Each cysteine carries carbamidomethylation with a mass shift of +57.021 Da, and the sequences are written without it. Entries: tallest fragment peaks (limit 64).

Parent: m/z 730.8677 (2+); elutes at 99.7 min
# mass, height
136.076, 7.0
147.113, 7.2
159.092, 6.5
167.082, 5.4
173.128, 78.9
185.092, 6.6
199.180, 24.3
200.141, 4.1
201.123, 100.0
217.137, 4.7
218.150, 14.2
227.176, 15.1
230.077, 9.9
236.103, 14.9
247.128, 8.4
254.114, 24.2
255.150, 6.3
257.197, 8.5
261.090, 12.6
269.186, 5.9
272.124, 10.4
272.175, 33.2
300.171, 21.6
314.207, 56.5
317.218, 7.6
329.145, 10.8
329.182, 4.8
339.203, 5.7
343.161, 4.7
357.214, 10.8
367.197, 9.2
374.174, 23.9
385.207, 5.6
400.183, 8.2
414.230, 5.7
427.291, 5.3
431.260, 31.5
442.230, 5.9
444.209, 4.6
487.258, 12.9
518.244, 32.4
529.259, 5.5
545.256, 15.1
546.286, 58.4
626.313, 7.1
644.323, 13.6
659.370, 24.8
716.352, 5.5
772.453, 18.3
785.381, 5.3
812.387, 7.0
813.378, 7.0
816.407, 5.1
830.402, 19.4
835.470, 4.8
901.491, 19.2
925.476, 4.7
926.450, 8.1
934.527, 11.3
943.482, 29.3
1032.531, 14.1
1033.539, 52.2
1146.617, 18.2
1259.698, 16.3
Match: WIVTDTNLPSSID (confidence 90%)
Error: +0.9 ppm
Intensity explained: 17%
Backbone bonds with an ion: 5 of 12
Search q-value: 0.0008
Protein: Uncharacterized protein (g.31530, A0A1B6GWY4)
Position in protein: 592-604
Order not fixed by the main ion series: W1-I2, V3-T6, P9-S11, I12-D13
Fragment assignments:
ion	m/z
a2	272.175
y5	518.244
b8	943.482
b2	300.171
b7	830.402
y2	247.128
b8-NH3	926.450
b7-NH3	813.378
b7-H2O	812.387
W immonium	159.092
b6	716.352
b8-H2O	925.476

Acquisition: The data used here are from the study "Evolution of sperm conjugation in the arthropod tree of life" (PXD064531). Sample details: organism: Cuerna striata; material: spermatostyles (pooled from several males); extract: SDS-PAGE gel slice, in-gel tryptic digest; fraction: gel slice 3. Peptides were generated by digestion with trypsin. Spectra from Orbitrap Fusion Lumos.